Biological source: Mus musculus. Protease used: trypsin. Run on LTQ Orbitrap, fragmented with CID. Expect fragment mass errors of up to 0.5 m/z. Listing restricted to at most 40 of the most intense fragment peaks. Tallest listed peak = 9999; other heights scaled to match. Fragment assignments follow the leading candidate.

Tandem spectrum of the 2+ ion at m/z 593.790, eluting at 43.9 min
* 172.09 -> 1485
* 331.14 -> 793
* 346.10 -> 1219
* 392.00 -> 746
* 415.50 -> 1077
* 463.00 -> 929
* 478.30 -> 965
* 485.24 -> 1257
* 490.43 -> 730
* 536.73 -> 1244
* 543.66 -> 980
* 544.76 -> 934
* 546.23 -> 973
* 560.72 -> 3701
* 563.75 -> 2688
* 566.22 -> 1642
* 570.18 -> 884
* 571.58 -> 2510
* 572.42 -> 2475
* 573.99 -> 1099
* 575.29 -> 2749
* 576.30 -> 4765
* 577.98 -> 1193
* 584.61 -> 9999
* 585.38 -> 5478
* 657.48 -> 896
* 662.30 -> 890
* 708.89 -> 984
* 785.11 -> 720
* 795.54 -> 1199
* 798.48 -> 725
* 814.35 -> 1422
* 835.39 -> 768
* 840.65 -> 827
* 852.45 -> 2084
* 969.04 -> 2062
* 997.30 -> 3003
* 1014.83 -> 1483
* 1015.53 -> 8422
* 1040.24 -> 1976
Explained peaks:
584.61 → precursor-18^2
1015.53 → y9
852.45 → y8
1040.24 → b9
172.09 → b1
795.54 → y7
478.30 → y4
331.14 → y3
835.39 → y8-17
392.00 → b3
Best candidate: (+43.01)-QYGSETFLAK
P(correct): 90%
Modifications: carbamylation on the N-terminus
Monoisotopic mass: 1185.5666 Da
Explained intensity: 36%
Bonds covered: 6 of 9
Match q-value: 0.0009